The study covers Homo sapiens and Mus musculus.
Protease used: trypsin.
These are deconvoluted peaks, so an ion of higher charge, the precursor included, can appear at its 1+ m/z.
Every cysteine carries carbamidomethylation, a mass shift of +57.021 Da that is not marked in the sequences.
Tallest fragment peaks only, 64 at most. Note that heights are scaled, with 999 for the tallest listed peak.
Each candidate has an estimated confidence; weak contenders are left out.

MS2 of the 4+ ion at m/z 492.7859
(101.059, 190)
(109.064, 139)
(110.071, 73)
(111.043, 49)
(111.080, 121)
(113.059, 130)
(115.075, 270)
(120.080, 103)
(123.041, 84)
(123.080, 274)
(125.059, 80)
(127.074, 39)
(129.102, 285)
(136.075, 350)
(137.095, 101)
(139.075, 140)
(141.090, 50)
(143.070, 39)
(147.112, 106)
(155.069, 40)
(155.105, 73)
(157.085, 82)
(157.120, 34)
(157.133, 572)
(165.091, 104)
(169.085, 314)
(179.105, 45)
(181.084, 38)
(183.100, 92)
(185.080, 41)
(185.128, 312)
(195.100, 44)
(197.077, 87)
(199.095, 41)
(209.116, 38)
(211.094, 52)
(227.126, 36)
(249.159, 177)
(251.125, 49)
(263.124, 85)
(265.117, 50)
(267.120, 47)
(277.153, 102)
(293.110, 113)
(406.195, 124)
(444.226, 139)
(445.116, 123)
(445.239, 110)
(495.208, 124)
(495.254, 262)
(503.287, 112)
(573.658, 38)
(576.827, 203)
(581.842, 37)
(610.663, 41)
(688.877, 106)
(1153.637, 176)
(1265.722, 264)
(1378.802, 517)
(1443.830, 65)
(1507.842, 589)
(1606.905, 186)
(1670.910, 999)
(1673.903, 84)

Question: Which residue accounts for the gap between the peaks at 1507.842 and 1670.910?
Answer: Subtraction gives 163.068, which matches the residue mass of tyrosine (Y) (163.063).

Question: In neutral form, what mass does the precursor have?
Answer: Subtract 1.00728 from the m/z and multiply the result by 4: 1967.114 Da.

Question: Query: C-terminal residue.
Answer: Lysine, i.e. K.

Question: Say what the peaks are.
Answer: 120.080 -> imm(F); 129.102 -> y1-H2O; 136.075 -> imm(Y); 147.112 -> y1; 157.133 -> a2; 185.128 -> b2; 249.159 -> internal-IY-CO; 265.117 -> internal-YE-CO; 277.153 -> internal-IY; 293.110 -> internal-YE; 406.195 -> internal-IYE; 503.287 -> y9++; 576.827 -> y10++; 1265.722 -> y11; 1378.802 -> y12; 1507.842 -> y13; 1606.905 -> y14-CH4SO; 1670.910 -> y14

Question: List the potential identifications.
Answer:
- IAIYELLFKEGVM[Oxidation]VAKK, 99%

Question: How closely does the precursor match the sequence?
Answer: Referenced to the computed m/z of 492.7864, the error is -1.0 ppm.

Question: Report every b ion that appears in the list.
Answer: b2.